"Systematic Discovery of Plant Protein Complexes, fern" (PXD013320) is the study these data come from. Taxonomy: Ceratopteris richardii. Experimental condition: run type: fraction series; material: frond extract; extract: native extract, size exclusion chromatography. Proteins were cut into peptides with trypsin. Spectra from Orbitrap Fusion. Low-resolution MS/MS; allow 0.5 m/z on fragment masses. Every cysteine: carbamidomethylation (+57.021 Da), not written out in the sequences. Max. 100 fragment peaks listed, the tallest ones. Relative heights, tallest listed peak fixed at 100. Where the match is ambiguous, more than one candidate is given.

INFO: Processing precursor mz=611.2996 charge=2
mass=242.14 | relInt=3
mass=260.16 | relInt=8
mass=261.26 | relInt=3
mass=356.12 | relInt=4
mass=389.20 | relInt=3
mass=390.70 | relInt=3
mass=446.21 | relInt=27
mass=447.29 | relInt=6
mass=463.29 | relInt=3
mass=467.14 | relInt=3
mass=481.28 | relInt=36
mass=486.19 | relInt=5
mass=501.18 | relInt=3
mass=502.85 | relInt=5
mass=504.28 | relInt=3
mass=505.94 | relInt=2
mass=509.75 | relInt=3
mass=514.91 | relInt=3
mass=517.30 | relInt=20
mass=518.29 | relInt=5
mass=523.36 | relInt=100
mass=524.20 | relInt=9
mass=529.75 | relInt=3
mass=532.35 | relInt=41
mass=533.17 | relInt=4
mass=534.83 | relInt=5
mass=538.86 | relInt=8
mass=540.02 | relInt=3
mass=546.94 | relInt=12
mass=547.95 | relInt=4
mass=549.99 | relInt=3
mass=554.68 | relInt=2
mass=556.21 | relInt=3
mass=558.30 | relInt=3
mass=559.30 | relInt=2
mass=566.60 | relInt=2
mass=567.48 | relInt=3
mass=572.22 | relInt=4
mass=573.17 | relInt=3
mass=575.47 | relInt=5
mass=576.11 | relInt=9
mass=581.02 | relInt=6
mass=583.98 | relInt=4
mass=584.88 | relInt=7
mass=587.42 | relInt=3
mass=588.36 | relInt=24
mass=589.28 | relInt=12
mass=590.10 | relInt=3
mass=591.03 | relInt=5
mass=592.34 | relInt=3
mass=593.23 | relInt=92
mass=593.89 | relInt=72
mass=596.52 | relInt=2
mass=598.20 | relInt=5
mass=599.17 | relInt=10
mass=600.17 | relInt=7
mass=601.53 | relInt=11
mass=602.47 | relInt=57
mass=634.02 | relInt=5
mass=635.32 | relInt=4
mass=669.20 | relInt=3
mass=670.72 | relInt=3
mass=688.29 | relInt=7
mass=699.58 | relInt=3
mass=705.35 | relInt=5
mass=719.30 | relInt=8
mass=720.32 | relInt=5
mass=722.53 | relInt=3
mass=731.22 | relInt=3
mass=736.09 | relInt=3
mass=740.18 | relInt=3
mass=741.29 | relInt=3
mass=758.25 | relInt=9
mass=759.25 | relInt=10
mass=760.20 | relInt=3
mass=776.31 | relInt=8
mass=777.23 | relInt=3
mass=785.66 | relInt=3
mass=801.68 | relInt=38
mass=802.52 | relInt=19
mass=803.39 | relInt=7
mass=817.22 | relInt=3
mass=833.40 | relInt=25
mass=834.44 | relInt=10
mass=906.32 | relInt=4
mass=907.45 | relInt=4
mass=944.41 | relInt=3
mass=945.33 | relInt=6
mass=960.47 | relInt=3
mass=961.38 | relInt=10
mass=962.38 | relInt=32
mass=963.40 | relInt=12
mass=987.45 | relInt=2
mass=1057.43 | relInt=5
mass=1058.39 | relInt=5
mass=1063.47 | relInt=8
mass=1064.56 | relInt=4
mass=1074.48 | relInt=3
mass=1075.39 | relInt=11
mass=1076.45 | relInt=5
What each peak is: {"y_9-H2O²⁺": 523.36, "precursor-H2O²⁺": 602.47, "y_9²⁺": 532.35, "y_8 or b_9": 962.38, "y_3": 446.21, "y_7": 833.40, "y_5": 588.36, "y_4": 517.30, "y_5 M+1": 589.28, "b_10": 1075.39, "y_7 M+1": 834.44, "b_8-NH3": 759.25, "b_8-H2O": 758.25, "b_8": 776.31, "y_2 or b_3": 260.16, "y_9": 1063.47, "y_6": 719.30, "b_7-NH3": 688.29, "y_3 M+1": 447.29, "b_10-H2O": 1057.43, "b_10 M+1": 1076.45, "b_7": 705.35, "y_4 M+1": 518.29, "b_5-NH3": 486.19, "y_9 M+1": 1064.56, "b_8-NH3 M+1": 760.20, "b_8 M+1": 777.23, "b_4": 389.20}
Peptide call: ASTENMAAWLK - confident
Modified residues: none
Chemical formula: C53H84N14O17S
Calculated mass: 1220.5860 Da
Error: -1.1 ppm
Explained intensity: 46%
Backbone bonds with an ion: 7 of 10
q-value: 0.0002
Protein: Protein disulfide-isomerase (KP509_01G011100, A0A8T2VI33)
Position in protein: 345-355